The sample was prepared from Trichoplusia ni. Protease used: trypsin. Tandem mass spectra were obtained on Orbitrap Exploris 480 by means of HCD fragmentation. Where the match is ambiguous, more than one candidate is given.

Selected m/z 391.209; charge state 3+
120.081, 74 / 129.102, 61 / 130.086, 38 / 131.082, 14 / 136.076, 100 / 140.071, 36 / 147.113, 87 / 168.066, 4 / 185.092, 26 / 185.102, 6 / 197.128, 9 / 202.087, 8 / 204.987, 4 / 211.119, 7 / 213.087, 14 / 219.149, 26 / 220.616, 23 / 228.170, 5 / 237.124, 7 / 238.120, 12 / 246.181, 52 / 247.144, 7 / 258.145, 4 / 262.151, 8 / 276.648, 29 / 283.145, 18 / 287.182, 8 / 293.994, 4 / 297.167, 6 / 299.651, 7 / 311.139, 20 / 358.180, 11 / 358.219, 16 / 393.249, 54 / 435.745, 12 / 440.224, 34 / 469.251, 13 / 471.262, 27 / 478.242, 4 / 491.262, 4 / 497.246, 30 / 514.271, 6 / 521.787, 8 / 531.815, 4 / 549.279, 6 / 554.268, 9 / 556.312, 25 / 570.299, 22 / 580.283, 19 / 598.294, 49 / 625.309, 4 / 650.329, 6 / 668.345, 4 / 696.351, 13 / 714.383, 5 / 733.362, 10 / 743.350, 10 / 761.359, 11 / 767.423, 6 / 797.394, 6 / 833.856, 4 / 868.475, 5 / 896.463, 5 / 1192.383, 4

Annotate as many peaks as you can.
147.113,y1 +K
246.181,y2 +V
393.249,y3 +F
197.128,y3++
556.312,y4 +Y
714.383,y6 +GT
435.745,y7++ +R
471.262,y8++ +A
521.787,y9++ +T
129.102,y1-H2O
130.086,y1-NH3
228.170,y2-H2O
213.087,b2-H2O
440.224,b4-H2O
220.616,b4-H2O++
497.246,b5-H2O
598.294,b6-H2O
299.651,b6-H2O++
761.359,b7-H2O
219.149,int. FV-CO
247.144,int. FV
283.145,int. YF-CO
311.139,int. YF
478.242,int. RGTY
120.081,imm. F
136.076,imm. Y

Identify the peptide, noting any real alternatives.
- ETARGTYFVK (firm)